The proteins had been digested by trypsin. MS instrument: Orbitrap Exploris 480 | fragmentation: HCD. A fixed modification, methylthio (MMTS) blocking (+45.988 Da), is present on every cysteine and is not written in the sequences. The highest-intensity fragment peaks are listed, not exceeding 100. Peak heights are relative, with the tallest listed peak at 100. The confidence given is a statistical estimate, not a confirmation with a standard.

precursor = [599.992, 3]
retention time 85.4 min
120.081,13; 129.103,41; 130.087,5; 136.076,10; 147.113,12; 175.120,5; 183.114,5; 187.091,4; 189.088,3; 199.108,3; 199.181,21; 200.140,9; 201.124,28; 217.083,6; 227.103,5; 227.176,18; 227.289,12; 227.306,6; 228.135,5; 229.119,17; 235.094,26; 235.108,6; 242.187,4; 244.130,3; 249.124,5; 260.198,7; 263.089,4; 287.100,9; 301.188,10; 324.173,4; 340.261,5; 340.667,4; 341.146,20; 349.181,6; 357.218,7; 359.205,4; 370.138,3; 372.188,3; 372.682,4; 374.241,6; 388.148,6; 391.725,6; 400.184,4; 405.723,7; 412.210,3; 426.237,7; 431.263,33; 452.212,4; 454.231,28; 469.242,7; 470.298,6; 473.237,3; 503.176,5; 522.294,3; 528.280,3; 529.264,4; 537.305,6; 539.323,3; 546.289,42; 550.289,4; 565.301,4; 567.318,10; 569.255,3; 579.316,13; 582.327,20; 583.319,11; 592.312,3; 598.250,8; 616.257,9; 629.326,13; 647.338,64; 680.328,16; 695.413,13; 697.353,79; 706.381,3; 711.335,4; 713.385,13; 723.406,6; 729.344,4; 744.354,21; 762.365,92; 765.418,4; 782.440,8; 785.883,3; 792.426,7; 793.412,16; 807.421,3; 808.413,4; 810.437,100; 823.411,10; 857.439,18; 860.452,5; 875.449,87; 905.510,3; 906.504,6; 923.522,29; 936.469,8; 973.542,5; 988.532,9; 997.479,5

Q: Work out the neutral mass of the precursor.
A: Mass (neutral) 1796.954 Da, computed as (m/z − 1.00728) × 3.

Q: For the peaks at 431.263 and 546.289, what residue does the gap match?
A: The match is asparagine (N) with deamidation: gap 115.026, residue mass 115.027.

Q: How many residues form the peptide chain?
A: A total of 16 residues.

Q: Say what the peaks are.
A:
129.103  y1-H2O
130.087  y1-NH3
147.113  y1
189.088  internal DT-CO
199.108  internal PE-CO
199.181  internal LL-CO
200.140  internal NL-CO
201.124  a2
217.083  internal DT
227.103  internal PE
227.176  internal LL
228.135  internal NL
229.119  b2
242.187  y2-H2O
260.198  y2
287.100  internal N(+0.98)GN
324.173  y6^2
340.261  internal LLL
340.667  b6-NH3^2
341.146  internal PEN
349.181  b6^2
357.218  b3
372.682  y7-H2O^2
374.241  y3
388.148  internal TN(+0.98)GN
400.184  internal N(+0.98)GNL
405.723  b7^2
431.263  y4
454.231  internal PENL
469.242  internal KPEN
529.264  y5-NH3
546.289  y5
565.301  b5-H2O
567.318  b10-H2O^2
629.326  y6-H2O
647.338  y6
680.328  b6-NH3
697.353  b6
744.354  y7-H2O
762.365  y7
782.440  a7
792.426  b7-H2O
793.412  b7-NH3
810.437  b7
857.439  y8-H2O
875.449  y8
905.510  b8-H2O
906.504  b8-NH3
923.522  b8
988.532  y9

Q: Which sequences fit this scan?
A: DLKPENLLLDTN(+0.98)GNLK
Estimated confidence: near certain

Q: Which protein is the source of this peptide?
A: CBL-interacting serine/threonine-protein kinase 24 (CIPK24, Q9LDI3), residues 134 to 149 (shared; other genes: 2).